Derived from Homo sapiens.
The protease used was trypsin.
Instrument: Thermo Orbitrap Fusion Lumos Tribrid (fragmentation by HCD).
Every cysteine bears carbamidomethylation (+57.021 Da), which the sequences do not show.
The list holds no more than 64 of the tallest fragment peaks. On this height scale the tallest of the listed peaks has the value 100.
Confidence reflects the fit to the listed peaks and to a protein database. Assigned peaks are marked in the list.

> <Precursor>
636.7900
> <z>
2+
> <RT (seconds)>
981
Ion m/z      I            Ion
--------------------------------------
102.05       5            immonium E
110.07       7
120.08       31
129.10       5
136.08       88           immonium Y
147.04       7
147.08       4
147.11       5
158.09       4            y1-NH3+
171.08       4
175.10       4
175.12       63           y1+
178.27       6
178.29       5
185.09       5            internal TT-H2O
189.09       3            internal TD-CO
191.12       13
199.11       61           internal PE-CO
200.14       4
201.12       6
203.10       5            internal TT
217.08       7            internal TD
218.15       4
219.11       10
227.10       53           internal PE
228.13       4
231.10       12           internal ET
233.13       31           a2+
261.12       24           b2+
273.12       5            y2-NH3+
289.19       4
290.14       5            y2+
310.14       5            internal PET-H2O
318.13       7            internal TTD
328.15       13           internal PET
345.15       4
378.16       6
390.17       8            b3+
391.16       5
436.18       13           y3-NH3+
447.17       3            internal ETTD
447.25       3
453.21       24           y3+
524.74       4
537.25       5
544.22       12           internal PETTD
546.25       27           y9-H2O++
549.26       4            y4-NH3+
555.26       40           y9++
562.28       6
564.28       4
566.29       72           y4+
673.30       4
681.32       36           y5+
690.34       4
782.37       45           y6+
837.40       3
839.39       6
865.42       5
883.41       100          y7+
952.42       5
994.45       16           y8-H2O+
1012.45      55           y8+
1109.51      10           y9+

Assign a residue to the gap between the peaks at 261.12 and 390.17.
Delta = 129.05; match: glutamate (E) (residue mass 129.04).

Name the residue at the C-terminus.
Arginine, R.

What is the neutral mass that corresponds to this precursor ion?
From (m/z − 1.00728) × 2 we get 1271.565 Da.

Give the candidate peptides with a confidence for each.
YPETTDIYDR
Certainty: 99%

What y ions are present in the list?
y1, y2, y3, y4, y5, y6, y7, y8 and y9.

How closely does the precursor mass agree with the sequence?
Compared with the calculated m/z (636.7908), the error amounts to -1.2 ppm.